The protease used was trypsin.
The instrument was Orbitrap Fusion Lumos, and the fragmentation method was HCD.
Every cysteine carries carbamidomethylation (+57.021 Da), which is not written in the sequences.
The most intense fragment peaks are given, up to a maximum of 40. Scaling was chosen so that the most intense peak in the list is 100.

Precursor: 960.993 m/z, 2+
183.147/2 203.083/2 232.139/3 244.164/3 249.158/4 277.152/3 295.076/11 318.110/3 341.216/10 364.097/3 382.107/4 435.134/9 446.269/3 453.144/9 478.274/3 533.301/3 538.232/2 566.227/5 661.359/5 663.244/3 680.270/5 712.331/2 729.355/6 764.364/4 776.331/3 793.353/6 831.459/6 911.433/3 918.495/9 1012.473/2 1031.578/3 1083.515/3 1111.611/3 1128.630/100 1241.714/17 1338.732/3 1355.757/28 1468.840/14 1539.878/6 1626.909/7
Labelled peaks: {"y2": 232.139, "y4": 446.269, "y5": 533.301, "y6": 661.359, "y8": 831.459, "y9": 918.495, "y10": 1031.578, "y11": 1128.630, "y12": 1241.714, "y13": 1355.757, "y14": 1468.840, "y15": 1539.878, "y16": 1626.909, "b2": 295.076, "b3": 382.107, "b4": 453.144, "b5": 566.227, "b6": 680.270, "b7": 793.353, "y11-NH3": 1111.611, "y13-NH3": 1338.732, "b3-CH4SO": 318.110, "b3-H2O": 364.097, "b4-H2O": 435.134, "b6-NH3": 663.244, "b7-CH4SO": 729.355, "b7-NH3": 776.331, "a5": 538.232, "internal LNL": 341.216}
Leading candidate: M(ox)M(ox)SALNLPLSGIQSTLGR
Match confidence: near certain, 99%
PTMs: oxidation on M1 and oxidation on M2 | Formula: C80H141N23O27S2 | Bond coverage: 13 of 17 | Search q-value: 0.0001 | Order not fixed by the main ion series: G11-I12, T15-L16, G17-R18